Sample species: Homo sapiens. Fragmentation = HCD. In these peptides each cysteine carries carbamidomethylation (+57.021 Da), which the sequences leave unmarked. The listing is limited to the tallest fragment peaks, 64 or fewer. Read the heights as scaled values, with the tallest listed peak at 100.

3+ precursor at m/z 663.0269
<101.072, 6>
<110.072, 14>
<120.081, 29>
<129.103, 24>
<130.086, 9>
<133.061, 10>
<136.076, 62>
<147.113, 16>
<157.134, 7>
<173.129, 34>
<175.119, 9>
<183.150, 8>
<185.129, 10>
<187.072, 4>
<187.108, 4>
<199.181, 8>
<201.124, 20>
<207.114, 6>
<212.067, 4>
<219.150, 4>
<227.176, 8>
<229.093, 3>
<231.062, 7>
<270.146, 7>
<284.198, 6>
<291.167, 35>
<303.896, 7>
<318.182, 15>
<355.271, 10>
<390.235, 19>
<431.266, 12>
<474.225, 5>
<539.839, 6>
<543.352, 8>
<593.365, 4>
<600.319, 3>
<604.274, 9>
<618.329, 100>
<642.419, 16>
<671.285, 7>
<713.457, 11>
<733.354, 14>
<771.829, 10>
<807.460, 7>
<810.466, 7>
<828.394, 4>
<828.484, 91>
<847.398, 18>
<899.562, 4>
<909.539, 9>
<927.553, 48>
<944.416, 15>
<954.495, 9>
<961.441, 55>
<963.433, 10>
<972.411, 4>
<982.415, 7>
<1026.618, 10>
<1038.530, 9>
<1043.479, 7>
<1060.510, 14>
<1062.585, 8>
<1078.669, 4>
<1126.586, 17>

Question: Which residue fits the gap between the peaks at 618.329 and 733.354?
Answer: The gap amounts to 115.025; the matching residue is aspartate (D) at residue mass 115.027.

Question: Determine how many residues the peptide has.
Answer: It contains 19 residues.

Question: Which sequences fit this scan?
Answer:
1) KLITSVADVVNNDPMVGSK - 99%

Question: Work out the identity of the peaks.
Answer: 147.113: y1; 291.167: y3; 390.235: y4; 618.329: y6; 733.354: y7; 847.398: y8; 961.441: y9; 1060.510: y10; 355.271: b3; 543.352: b5; 642.419: b6; 713.457: b7; 828.484: b8; 927.553: b9; 1026.618: b10; 129.103: y1-H2O; 130.086: y1-NH3; 187.108: y4-NH3²⁺; 600.319: y6-H2O; 944.416: y9-NH3; 1043.479: y10-NH3; 810.466: b8-H2O; 909.539: b9-H2O; 899.562: a9; 187.072: internal AD; 199.181: internal LI-CO; 227.176: internal LI; 229.093: internal NN

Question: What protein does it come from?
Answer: Glycogen phosphorylase, liver form (PYGL, P06737), residues 622 to 640.

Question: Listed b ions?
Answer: b3, b5, b6, b7, b8, b9 and b10.